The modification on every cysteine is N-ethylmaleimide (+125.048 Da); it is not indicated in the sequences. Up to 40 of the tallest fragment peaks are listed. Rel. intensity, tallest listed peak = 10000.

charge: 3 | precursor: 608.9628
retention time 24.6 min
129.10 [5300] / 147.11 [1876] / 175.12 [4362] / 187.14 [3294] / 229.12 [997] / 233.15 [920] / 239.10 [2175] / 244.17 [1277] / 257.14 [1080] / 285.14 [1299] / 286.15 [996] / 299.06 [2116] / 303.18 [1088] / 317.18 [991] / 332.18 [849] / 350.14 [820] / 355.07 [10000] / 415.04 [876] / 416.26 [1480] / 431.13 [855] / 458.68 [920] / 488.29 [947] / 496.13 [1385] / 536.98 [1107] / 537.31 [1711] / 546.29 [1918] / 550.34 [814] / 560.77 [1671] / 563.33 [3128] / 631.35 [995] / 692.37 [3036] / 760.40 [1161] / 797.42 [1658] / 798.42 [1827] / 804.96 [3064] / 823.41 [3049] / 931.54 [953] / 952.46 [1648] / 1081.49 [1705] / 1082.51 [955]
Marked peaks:
y1	175.12
y4	563.33
y6	823.41
y5	692.37
y7	952.46
y3	416.26
y2	303.18
Plausible peptides: {"RKPM(ox)SQEEMEFIQR": "near certain, 98%"}
Formula: C76H125N23O25S2
Error: +0.4 ppm
Intensity explained: 23%
Bonds covered: 7 of 13
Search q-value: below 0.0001
Observed mass: 1823.867 Da
Order taken from the database: R1-E7

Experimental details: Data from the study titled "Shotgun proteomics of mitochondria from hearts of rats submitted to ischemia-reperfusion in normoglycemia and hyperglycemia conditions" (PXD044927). Species of origin: Rattus norvegicus. Study of how hyperglycemia affects heart sensitivity to ischemia-reperfusion. Isolated rat hearts were perfused ex vivo with normoglycemic or hyperglycemic Krebs-Henseleit buffer and submitted to ischemia-reperfusion, and cardiac mitochondria were analysed by label-free shotgun proteomics. Sample details: material: cardiac mitochondria; treatment: ex vivo ischemia-reperfusion; medium: hyperglycemic Krebs-Henseleit buffer. Proteins were subjected to digestion with trypsin. The measurements were made on Q Exactive HF.